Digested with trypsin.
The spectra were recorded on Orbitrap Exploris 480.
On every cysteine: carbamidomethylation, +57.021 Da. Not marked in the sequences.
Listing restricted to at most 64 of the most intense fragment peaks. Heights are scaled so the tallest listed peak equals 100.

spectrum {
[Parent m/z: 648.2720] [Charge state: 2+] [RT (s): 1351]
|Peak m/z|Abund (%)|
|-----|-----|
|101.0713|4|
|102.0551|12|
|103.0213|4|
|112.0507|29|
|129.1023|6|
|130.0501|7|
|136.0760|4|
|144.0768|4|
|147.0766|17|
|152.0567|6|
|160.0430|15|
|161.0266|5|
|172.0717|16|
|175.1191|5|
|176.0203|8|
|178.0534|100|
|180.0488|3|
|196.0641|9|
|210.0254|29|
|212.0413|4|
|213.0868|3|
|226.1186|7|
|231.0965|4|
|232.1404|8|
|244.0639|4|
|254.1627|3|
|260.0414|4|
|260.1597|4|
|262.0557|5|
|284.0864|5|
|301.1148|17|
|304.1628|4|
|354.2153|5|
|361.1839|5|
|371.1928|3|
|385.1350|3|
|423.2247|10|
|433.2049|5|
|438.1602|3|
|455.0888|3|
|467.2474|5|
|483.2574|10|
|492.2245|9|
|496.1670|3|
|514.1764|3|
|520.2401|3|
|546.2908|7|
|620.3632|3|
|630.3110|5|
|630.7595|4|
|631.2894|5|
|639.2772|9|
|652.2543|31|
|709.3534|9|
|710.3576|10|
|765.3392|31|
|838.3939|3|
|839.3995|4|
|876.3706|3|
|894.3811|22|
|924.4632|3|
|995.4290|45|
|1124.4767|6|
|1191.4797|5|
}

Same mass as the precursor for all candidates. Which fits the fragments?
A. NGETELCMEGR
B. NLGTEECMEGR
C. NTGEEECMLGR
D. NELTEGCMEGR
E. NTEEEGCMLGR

Candidate A: NGETELCMEGR. b and y ions matched: 11 for A, 5 for B, 4 for C, 5 for D and 2 for E.

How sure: 99%
Annotation: 102.0551 E immonium | 144.0768 a2 | 172.0717 b2 | 175.1191 y1 | 232.1404 y2 | 284.0864 b3-NH3 | 301.1148 b3 | 361.1839 y3 | 385.1350 b4-NH3 | 492.2245 y4 | 514.1764 b5-NH3 | 652.2543 y5 | 765.3392 y6 | 876.3706 y7-H2O | 894.3811 y7 | 995.4290 y8 | 1124.4767 y9